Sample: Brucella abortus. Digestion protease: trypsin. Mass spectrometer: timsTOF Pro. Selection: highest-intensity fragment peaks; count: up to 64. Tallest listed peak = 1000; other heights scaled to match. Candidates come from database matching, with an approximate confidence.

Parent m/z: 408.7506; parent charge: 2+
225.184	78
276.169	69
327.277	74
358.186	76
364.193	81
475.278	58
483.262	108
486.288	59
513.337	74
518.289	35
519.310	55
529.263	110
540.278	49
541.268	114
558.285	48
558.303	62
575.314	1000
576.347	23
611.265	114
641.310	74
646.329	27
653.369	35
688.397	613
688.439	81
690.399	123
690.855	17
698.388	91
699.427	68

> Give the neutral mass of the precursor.
Taking the proton mass 1.00728 off the m/z and then multiplying by 2 gives 815.487 Da.

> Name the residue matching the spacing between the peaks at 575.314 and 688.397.
The interval measures 113.083 and matches leucine or isoleucine (L/I), residue mass 113.084.

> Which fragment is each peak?
276.169 → y2
518.289 → y4
575.314 → y5
688.397 → y6
558.285 → y5-NH3

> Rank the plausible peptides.
KIGLETR
Chance of being right: 99%

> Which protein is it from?
NuoE, NADH dehydrogenase I, E subunit (nuoE, Q57DU7), residues 208 to 214.

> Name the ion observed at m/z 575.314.
It is y5 at m/z 575.314: the last 5 residues (GLETR), charge 1+.